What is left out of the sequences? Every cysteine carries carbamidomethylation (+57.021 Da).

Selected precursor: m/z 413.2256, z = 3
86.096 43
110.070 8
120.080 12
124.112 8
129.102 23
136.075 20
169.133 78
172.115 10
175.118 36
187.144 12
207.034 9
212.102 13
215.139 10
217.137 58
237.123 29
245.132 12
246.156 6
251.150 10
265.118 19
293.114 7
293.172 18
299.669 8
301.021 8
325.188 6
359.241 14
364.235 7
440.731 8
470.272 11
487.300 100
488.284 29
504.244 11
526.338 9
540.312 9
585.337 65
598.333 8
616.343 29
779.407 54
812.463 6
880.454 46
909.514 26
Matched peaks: 175.118 = y1 +R | 487.300 = y4 +PSK | 616.343 = y5 +E | 779.407 = y6 +Y | 880.454 = y7 +T | 440.731 = y7^2+ | 245.132 = b2 +LM | 470.272 = y4-NH3 | 598.333 = y5-H2O | 299.669 = y5-H2O^2+ | 217.137 = a2 | 187.144 = internal-LT-CO | 215.139 = internal-LT | 237.123 = internal-TY-CO | 265.118 = internal-TY | 293.114 = internal-YE | 86.096 = immonium L/I | 136.075 = immonium Y
Potential peptides:
#1 LMLTYEPSKR: near certain
PTMs: none
Formula: C55H92N14O16S
Calculated monoisotopic mass: 1236.6536 Da
Error: +1.1 ppm
Share of listed intensity explained: 57%
Cleavages seen: 6 of 9
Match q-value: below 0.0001

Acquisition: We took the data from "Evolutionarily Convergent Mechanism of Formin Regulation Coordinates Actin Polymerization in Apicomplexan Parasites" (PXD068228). The biological material was derived from Toxoplasma gondii ME49. The sample: strain: ME49; extract: in-gel tryptic digest. Proteolytic enzyme: trypsin. Run on Orbitrap Eclipse.